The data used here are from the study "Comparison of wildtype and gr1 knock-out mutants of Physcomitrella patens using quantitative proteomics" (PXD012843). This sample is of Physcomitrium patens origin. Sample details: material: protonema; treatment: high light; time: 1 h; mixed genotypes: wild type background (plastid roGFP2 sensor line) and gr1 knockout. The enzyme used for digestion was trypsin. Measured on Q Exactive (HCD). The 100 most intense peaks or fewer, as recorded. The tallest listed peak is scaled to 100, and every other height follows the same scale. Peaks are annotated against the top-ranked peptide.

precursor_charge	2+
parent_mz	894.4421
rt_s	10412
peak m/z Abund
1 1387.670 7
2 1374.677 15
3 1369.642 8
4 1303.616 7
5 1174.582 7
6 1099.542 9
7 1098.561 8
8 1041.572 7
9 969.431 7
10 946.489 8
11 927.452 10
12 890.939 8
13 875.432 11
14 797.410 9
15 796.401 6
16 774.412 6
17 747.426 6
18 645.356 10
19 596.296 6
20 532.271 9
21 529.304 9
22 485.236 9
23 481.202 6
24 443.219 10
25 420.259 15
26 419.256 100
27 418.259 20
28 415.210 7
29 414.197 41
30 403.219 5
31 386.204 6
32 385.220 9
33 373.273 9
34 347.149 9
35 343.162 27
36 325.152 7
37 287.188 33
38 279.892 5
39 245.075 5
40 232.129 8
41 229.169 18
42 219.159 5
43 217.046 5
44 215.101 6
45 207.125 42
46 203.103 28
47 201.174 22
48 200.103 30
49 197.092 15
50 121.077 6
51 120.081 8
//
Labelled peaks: b(2)-H2O = 197.092 | b(2) = 215.101 | b(3)-H2O = 325.152 | b(3) = 343.162 | y(3)-H2O = 385.220 | y(3)-NH3 = 386.204 | b(4) = 414.197 | b(5) = 485.236 | y(4) = 532.271 | y(5) = 645.356 | y(6) = 774.412 | y(7) = 875.432 | y(8) = 946.489 | y(9)-H2O = 1041.572 | y(10) = 1174.582 | y(11) = 1303.616 | y(12) = 1374.677
Leading candidate: [+42.0106]-TAQAAEDLATELEQQK
Conf.: 0.99
Runners-up: none
PTMs: acetylation on the N-terminus | Mass error: +6.2 ppm | Intensity explained: 29% | Cleavages seen: 10 of 15 | Neutral mass: 1786.870 Da | Stretches of unproven order: T1-A2, D7-L8, E13-K16